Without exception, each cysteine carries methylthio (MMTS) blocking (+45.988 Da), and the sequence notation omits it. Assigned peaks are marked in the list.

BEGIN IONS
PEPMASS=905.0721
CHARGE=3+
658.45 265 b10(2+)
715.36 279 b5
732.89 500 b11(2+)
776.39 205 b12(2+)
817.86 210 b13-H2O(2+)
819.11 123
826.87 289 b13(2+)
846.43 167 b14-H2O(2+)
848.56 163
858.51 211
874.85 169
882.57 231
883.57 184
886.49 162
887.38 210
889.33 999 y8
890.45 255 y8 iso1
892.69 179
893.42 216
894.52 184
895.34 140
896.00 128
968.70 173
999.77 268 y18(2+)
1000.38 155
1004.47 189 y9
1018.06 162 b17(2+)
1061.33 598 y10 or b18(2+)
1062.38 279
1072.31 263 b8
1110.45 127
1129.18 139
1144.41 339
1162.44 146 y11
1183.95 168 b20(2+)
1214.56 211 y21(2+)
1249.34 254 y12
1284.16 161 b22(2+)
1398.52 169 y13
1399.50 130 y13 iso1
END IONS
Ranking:
1) ERWENPLM[Oxidation]GWCSTGDPLSNMSLK (prob. 0.98)
Mass error: +5.2 ppm; Intensity explained: 63%; Cleavages seen: 12 of 22; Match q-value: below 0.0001; Species: Bemisia tabaci

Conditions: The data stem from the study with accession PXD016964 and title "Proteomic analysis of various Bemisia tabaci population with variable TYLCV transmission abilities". Sample origin: Bemisia tabaci. Protein cleavage by trypsin. The instrument was LTQ Orbitrap Velos. Fragments were measured at unit resolution, so match them within 0.5 m/z.